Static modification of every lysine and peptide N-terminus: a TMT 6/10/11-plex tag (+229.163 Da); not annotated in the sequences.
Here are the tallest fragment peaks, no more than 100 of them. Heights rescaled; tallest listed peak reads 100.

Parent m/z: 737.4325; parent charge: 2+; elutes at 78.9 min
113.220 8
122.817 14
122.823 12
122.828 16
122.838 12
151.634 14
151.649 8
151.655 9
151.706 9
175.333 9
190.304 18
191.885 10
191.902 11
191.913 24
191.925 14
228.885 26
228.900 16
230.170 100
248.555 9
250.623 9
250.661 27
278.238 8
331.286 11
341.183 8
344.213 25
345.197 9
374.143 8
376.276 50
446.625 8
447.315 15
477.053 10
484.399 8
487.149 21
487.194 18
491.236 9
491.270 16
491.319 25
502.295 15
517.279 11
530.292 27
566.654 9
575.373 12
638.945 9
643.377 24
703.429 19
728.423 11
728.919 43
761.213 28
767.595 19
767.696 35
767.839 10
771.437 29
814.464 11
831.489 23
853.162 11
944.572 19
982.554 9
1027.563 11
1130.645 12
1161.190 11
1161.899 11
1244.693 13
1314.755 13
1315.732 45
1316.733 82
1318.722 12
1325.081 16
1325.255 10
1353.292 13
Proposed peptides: {"NWLQQQAK": 0.99}
Mass error: -0.1 ppm
Peak annotations:
230.170 whole tag
344.213 b(1)
376.276 y(1)
447.315 y(2)
502.295 a(2)
530.292 b(2)
575.373 y(3)
643.377 b(3)
703.429 y(4)
728.423 parent-H2O 2+
728.919 parent-NH3 2+
771.437 b(4)
814.464 y(5)-NH3
831.489 y(5)
944.572 y(6)
1130.645 y(7)

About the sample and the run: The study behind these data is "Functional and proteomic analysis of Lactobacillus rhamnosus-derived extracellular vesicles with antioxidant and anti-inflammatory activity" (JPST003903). Taxonomy: Lacticaseibacillus rhamnosus. Digested with trypsin. Fragmentation was done with HCD.